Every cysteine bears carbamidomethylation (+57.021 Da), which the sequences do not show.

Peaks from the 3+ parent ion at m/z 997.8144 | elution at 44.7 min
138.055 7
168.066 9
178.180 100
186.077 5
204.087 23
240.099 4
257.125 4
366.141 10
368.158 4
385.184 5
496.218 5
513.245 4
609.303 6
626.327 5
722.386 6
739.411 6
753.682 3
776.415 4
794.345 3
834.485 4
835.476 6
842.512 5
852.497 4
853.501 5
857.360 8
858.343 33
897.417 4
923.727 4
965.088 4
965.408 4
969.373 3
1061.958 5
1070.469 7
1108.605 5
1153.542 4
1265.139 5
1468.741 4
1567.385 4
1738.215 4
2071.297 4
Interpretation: QQQQLLIQQQQQQQQQQPQ(+0.98)QNHM(+15.99)S selected as M+1 [75%]; other [25%]
Annotation: 240.099 is b2-NH3 | 257.125 is b2 | 368.158 is b3-NH3 | 385.184 is b3 | 496.218 is b4-NH3 | 513.245 is b4 | 609.303 is b5-NH3 | 626.327 is b5 | 722.386 is b6-NH3 | 739.411 is b6 | 794.345 is y7-CH4SO | 834.485 is b7-H2O | 835.476 is b7-NH3 | 852.497 is b7 | 853.501 is b7 isotope | 858.343 is y7 | 969.373 is y8-NH3 | 1108.605 is b9

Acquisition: The sample: organism: Mus musculus; material: brain; treatment: fucosidase. The digestion used trypsin. Acquisition: HCD on Orbitrap Fusion Lumos.